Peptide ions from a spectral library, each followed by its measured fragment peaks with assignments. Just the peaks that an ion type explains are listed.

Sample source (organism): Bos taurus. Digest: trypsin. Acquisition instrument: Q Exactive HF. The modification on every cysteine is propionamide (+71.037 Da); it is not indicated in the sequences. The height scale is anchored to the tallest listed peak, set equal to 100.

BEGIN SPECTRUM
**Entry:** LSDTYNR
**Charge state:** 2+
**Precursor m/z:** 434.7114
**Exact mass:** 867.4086
Peak mz RelativeIntensity ion
1 86.097 100 imm. L/I
2 173.128 37 a2
3 668.298 17 y5
4 553.270 14 y4
5 755.333 13 y6
6 201.123 13 b2
7 175.118 13 y1
8 452.224 8 y3
9 136.076 5 imm. Y
10 74.060 4 imm. T
END SPECTRUM
Match confidence: confident, 99%

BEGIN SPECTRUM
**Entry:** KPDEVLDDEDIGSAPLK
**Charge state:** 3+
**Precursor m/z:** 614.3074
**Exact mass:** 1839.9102
Peak mz RelativeIntensity ion
1 572.339 100 y6
2 1156.499 49 b10
3 357.249 38 y3
4 569.292 22 b5
5 147.113 20 y1
6 912.427 20 b8
7 682.376 20 b6
8 800.448 19 y8
9 685.423 19 y7
10 129.102 16 y1-H2O
11 797.404 14 b7
12 515.318 13 y5
13 201.123 11 int EV-CO
14 260.196 10 y2
15 245.076 10 int DE
16 130.087 10 y1-NH3
17 360.102 9 int DDE
18 1138.495 7 b10-H2O
19 428.286 7 y4
20 231.060 6 int DD
21 1041.468 6 b9
22 229.118 6 int EV
23 441.196 6 int PDEV
24 470.221 5 b4
25 211.143 4 int PL
26 475.129 4 int DDED
27 183.149 4 int PL-CO
28 344.145 4 int DEV
29 554.326 3 y6-H2O
30 226.154 3 b2
31 894.418 3 b8-H2O
32 343.215 3 y7²⁺
33 313.150 3 int GSAP
34 342.129 3 int PDE
END SPECTRUM
Match confidence: fairly confident, 90%

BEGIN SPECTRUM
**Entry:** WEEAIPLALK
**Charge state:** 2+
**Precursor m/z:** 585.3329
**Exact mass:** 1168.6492
Peak mz RelativeIntensity ion
1 86.097 100 imm. L/I
2 129.102 47 y1-H2O
3 541.372 46 y5
4 159.091 46 imm. W
5 854.527 33 y8
6 147.113 23 y1
7 84.081 21 imm. K-NH3
8 130.087 18 y1-NH3
9 725.491 18 y7
10 84.045 18 imm. E-H2O
11 983.562 16 y9
12 316.129 16 b2
13 288.135 15 a2
14 331.234 15 y3
15 282.183 14 int AIP
16 654.451 11 y6
17 102.056 8 imm. E
18 576.819 8 p-NH3²⁺
END SPECTRUM
Match confidence: confident, 99%

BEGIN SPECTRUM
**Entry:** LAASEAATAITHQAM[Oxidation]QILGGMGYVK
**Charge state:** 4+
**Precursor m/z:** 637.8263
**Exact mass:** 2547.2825
Peak mz RelativeIntensity ion
1 711.348 100 y7
2 824.432 96 y8
3 185.128 52 b2
4 654.327 17 y6
5 466.265 16 y4
6 668.847 14 b14²⁺
7 256.165 13 b3
8 288.118 13 int ASE
9 742.365 12 b15²⁺
10 543.276 11 b6
11 715.358 10 b8
12 697.348 10 b8-H2O
13 359.154 10 int AASE
14 786.389 9 b9
15 246.181 9 y2
16 768.384 8 b9-H2O
17 454.231 8 b5-H2O
18 633.324 7 b13²⁺
19 597.306 7 y5
20 270.109 7 int ASE-H2O
21 217.082 7 int SE
22 525.269 6 b6-H2O
23 614.309 6 b7
24 596.303 6 b7-H2O
25 733.356 6 b15-H2O²⁺
26 472.239 6 b5
27 276.101 6 int M[Oxidation]Q
28 937.515 6 y9
29 659.835 5 b14-H2O²⁺
END SPECTRUM
Match confidence: confident, 99%

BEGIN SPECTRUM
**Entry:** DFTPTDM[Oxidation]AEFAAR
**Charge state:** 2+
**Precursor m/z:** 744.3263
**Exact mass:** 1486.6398
Peak mz RelativeIntensity ion
1 562.755 100 y10²⁺
2 235.108 60 a2
3 1060.504 43 y10-CH4SO
4 263.103 37 b2
5 1124.503 34 y10
6 1027.461 21 y9
7 926.406 15 y8
8 604.272 15 y11-H2O²⁺
9 664.336 15 y6
10 613.270 13 y11²⁺
11 317.191 11 y3
END SPECTRUM
Match confidence: confident, 99%